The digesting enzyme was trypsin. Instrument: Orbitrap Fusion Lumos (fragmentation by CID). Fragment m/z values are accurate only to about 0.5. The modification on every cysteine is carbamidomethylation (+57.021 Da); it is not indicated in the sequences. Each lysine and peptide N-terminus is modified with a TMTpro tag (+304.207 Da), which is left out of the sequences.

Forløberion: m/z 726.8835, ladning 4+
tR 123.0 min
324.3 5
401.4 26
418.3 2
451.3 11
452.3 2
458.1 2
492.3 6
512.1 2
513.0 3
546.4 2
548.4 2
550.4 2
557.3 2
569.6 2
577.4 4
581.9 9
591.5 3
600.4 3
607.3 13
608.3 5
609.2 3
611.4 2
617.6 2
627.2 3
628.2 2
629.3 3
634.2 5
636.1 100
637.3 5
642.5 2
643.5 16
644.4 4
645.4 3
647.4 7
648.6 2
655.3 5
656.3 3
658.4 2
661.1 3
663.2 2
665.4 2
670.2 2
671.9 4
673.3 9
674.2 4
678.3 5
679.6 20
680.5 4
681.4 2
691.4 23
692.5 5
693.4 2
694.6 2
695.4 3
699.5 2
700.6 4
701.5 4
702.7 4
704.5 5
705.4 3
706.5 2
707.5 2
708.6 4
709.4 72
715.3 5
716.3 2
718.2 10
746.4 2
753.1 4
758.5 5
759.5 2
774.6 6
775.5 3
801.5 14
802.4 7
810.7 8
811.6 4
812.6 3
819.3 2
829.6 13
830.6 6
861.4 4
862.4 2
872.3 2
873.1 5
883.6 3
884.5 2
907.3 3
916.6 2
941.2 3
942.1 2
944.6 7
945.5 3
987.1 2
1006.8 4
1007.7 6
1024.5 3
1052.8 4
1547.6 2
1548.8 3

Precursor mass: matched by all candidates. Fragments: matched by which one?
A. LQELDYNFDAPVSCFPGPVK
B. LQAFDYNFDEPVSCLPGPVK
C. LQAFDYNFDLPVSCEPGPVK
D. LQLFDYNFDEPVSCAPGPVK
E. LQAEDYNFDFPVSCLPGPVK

Candidate E.

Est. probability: 0.99
Matched peaks:
mz,ion
401.4,y5²⁺
418.3,b1
451.3,y1
452.3,y1 M+1
546.4,b2
550.4,y2
643.5,b8²⁺
647.4,y3
648.6,y3 M+1
679.6,y10²⁺
704.5,y4
705.4,y4 M+1
746.4,b4
801.5,y5
802.4,y5 M+1
810.7,y12²⁺
861.4,b5
862.4,b5 M+1
1024.5,b6
1547.6,b10